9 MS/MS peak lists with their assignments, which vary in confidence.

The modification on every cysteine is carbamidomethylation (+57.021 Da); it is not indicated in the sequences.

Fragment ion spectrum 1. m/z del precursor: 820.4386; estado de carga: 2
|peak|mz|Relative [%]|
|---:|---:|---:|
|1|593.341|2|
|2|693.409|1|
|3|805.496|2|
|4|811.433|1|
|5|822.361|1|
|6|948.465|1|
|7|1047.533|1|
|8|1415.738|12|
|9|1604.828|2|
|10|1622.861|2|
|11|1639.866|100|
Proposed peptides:
1. AHGLK(hib)VLGTAGSEEGK, 0.35
Labelled peaks: 948.465 = y10; 1047.533 = y11; 593.341 = b5; 805.496 = b7; 811.433 = precursor-H2O²⁺; 1639.866 = precursor

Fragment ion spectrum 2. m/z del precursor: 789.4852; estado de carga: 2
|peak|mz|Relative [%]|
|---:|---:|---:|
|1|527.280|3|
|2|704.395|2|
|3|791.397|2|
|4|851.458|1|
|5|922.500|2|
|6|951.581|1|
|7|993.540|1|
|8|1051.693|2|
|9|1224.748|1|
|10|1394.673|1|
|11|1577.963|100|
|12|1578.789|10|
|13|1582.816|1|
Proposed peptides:
1. K(hib)NIGKVLLVPGPEK, 0.35
2. KNIGK(hib)VLLVPGPEK, 0.05
Labelled peaks, taking the likeliest candidate: 527.280 = y5; 951.581 = y9; 1051.693 = b9; 1577.963 = precursor

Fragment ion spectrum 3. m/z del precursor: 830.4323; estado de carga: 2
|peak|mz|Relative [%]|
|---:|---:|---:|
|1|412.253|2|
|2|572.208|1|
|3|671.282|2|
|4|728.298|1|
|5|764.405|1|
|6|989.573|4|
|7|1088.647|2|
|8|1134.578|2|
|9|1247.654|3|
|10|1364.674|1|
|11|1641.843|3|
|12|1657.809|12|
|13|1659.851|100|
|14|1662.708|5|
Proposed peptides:
1. MHSSEVGPFVSK(hib)IR, 0.35
Labelled peaks: 989.573 = y8; 1088.647 = y9; 572.208 = b5; 671.282 = b6; 728.298 = b7; 1659.851 = precursor

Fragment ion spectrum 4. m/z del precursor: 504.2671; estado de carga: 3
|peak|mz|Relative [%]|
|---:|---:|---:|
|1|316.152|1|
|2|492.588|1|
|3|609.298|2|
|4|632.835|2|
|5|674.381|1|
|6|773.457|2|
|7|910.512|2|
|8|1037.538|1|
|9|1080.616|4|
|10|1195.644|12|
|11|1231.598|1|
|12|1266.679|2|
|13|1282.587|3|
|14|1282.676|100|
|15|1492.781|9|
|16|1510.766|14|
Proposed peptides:
1. DLSDGIHVVK(hib)DAR, 0.85
Share of listed intensity explained: 78%; Organism: Mus musculus; Order taken from the database: D1-L2, G5-I6, V9-R13
Labelled peaks: 674.381 = y5; 773.457 = y6; 910.512 = y7; 1080.616 = y9; 1195.644 = y10; 1282.676 = y11; 316.152 = b3; 632.835 = y11-H2O²⁺

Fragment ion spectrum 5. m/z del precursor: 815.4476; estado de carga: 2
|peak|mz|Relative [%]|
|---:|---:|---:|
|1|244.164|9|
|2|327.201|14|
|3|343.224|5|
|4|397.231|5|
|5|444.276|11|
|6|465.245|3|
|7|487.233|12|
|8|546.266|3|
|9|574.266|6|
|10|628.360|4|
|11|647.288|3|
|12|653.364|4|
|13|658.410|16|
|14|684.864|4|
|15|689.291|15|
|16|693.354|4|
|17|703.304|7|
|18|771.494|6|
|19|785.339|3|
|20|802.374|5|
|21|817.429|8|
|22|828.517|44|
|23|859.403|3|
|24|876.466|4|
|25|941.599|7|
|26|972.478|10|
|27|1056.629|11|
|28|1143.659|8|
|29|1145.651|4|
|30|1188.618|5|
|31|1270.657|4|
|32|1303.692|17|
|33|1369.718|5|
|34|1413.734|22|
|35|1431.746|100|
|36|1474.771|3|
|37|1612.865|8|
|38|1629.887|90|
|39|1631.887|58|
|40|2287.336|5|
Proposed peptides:
1. VVQCSDLGLK(hib)TVPK, 0.90
Share of listed intensity explained: 76%; Organism: Mus musculus; Order taken from the database: T11-V12, P13-K14
Labelled peaks: 244.164 = y2; 444.276 = y4; 658.410 = y5; 771.494 = y6; 828.517 = y7; 941.599 = y8; 1056.629 = y9; 1143.659 = y10; 1303.692 = y11; 1431.746 = y12; 327.201 = b3; 487.233 = b4; 574.266 = b5; 689.291 = b6; 802.374 = b7; 859.403 = b8; 972.478 = b9; 1413.734 = y12-H2O; 785.339 = b7-NH3; 1369.718 = b12-NH3; 684.864 = b12-H2O²⁺; 546.266 = a5; 1629.887 = precursor

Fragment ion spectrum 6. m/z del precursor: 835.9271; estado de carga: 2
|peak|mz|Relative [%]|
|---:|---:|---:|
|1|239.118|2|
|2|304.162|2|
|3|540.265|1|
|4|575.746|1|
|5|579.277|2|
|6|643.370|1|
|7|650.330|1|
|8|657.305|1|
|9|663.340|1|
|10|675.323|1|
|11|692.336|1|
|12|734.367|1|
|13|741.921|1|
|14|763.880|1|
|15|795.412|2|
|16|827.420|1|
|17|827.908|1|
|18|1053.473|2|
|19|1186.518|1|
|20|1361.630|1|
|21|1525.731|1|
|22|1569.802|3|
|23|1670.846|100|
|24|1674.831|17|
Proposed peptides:
1. THQLEDDKMNIIK(hib), 0.25
2. THQLEDDK(hib)MNIIK, 0.15
Labelled peaks, taking the likeliest candidate: 1569.802 = y12; 239.118 = b2; 827.420 = precursor-NH3²⁺; 1670.846 = precursor

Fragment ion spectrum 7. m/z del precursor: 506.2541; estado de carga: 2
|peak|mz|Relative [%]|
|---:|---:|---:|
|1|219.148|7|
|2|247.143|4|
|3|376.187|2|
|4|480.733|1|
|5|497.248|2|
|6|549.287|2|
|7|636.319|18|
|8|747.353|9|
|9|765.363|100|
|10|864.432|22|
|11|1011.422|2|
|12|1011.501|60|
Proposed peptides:
1. FVESK(lac)SDK, 0.70
Labelled peaks: 549.287 = y4; 636.319 = y5; 765.363 = y6; 864.432 = y7; 247.143 = b2; 376.187 = b3; 747.353 = y6-H2O; 219.148 = a2; 497.248 = precursor-H2O²⁺; 1011.501 = precursor

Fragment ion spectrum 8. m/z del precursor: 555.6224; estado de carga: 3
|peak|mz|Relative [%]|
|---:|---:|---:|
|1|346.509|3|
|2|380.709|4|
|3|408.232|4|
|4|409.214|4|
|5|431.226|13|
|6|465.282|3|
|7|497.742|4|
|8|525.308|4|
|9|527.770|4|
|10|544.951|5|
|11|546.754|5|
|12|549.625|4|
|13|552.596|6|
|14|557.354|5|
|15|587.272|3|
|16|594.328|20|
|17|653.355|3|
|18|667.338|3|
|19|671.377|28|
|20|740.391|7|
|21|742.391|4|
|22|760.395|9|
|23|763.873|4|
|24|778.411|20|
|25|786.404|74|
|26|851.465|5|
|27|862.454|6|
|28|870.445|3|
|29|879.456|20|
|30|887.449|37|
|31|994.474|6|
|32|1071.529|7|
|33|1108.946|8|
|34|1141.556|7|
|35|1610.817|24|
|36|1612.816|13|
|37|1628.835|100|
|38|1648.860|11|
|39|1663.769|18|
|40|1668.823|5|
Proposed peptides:
1. EIHLTPSTDFYK(hib)K, 0.25
2. EIHLTPSTDFYKK(hib), 0.15
Labelled peaks, taking the likeliest candidate: 671.377 = y4; 786.404 = y5; 887.449 = y6; 1071.529 = y8; 594.328 = b5; 778.411 = b7; 879.456 = b8; 994.474 = b9; 497.742 = b9²⁺; 1141.556 = b10; 760.395 = b7-H2O; 380.709 = b7-H2O²⁺; 431.226 = b8-H2O²⁺; 851.465 = a8; 549.625 = precursor-H2O³⁺; 465.282 = int(IHLT)

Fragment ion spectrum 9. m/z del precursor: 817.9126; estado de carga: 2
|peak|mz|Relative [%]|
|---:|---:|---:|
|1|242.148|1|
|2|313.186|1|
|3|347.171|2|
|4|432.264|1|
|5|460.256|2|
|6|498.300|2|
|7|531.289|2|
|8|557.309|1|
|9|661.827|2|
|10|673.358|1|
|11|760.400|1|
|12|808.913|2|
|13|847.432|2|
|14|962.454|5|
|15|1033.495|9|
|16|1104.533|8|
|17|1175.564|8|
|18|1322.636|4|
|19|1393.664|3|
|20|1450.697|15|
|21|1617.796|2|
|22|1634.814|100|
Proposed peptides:
1. AIGAFAAADSFDHK(hib)K, 0.90
Share of listed intensity explained: 97%; Organism: Mus musculus; Order taken from the database: A1-I2, F11-D12, H13-K15
Labelled peaks: 498.300 = y3; 760.400 = y5; 847.432 = y6; 962.454 = y7; 1033.495 = y8; 1104.533 = y9; 1175.564 = y10; 1322.636 = y11; 661.827 = y11²⁺; 1393.664 = y12; 1450.697 = y13; 242.148 = b3; 313.186 = b4; 460.256 = b5; 531.289 = b6; 673.358 = b8; 808.913 = precursor-H2O²⁺; 1634.814 = precursor; 347.171 = int(GAFA)

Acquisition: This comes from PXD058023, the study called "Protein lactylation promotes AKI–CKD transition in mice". The biological material was derived from Mus musculus. Proteolytic enzyme: trypsin. Spectra from timsTOF Pro. Charge deconvolution was applied to those fragments whose charge was readable.